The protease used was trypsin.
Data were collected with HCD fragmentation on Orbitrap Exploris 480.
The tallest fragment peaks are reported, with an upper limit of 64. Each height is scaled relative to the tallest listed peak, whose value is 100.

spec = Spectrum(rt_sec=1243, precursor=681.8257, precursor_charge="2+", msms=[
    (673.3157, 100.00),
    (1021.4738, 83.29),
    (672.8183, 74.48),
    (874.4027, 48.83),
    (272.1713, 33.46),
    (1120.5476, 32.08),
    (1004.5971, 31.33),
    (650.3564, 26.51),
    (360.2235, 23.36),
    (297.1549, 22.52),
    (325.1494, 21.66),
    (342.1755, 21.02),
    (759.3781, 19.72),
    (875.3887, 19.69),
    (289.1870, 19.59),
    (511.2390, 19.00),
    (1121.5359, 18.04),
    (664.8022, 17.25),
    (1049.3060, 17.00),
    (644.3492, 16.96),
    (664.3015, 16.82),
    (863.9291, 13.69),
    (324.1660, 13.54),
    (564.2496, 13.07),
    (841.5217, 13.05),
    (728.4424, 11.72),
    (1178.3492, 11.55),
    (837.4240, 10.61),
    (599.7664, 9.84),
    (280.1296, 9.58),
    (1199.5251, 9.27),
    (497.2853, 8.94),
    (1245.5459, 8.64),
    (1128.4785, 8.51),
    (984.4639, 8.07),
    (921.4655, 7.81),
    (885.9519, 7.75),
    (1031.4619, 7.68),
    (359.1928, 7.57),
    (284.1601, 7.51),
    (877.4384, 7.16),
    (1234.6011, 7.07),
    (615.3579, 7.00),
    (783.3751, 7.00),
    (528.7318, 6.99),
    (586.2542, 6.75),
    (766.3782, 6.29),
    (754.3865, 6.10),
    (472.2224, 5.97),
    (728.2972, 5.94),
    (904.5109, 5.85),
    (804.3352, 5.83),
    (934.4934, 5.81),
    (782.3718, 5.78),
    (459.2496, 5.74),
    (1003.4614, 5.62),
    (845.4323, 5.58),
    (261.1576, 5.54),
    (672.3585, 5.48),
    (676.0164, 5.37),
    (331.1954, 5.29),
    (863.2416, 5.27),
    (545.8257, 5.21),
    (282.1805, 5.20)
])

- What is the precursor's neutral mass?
  Using (m/z − 1.00728) × 2, the mass is 1361.637 Da.

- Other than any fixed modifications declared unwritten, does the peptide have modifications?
  No, none.

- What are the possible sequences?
  QNVFDDFHAAAK (0.99)

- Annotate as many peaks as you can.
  [(289.1870, "y3"), (324.1660, "b3-H2O"), (325.1494, "b3-NH3"), (342.1755, "b3"), (360.2235, "y4"), (472.2224, "b4-NH3"), (497.2853, "y5"), (511.2390, "y9 2+"), (528.7318, "b9-H2O 2+"), (564.2496, "b10-H2O 2+"), (586.2542, "b5-H2O"), (599.7664, "b11-H2O 2+"), (644.3492, "y6"), (672.8183, "p-H2O 2+"), (673.3157, "p-NH3 2+"), (759.3781, "y7"), (874.4027, "y8"), (1003.4614, "y9-H2O"), (1021.4738, "y9"), (1120.5476, "y10"), (1128.4785, "b10-NH3"), (1199.5251, "b11-NH3"), (1234.6011, "y11")]

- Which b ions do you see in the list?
  b3.

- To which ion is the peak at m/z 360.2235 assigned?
  The ion y4 accounts for m/z 360.2235: the last 4 residues (AAAK), charge 1+.

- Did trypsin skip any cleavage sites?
  None present.

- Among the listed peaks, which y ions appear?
  y3, y4, y5, y6, y7, y8, y9, y10 and y11.